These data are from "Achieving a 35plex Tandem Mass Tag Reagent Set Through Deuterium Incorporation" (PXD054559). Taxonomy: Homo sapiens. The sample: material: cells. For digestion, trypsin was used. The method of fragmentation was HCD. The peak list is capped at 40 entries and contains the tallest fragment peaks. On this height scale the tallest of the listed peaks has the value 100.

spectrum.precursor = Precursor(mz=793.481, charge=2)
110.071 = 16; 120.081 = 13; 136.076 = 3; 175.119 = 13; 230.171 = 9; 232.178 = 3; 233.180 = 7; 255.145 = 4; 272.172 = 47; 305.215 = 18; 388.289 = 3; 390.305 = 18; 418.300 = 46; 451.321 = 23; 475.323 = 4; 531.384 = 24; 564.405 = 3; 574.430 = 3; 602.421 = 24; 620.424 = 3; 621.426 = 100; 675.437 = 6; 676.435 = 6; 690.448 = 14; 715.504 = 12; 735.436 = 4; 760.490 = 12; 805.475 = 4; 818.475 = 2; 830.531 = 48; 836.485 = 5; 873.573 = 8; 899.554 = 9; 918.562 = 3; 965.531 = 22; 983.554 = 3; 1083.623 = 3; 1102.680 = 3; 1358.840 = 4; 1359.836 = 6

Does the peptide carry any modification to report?
Yes. Mods: a TMTpro tag on the N-terminus, oxidation on M4 and a TMTpro tag on K9.

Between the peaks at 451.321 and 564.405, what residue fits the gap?
The gap comes to 113.084. The residue that fits is leucine or isoleucine (L/I), residue mass 113.084.

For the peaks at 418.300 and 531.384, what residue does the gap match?
A residue mass of 113.084, that of leucine or isoleucine (L/I), matches the observed gap of 113.084.

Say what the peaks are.
621.426 = y_3, 418.300 = b_1, 531.384 = b_2, 451.321 = y_1, 965.531 = b_6, 305.215 = intact tag, 390.305 = a_1, 836.485 = b_5, 564.405 = y_2, 818.475 = b_5-H2O

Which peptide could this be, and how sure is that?
1) [TMTpro]-ILSM[Oxidation]AEGIK[TMTpro] (prob. 0.99)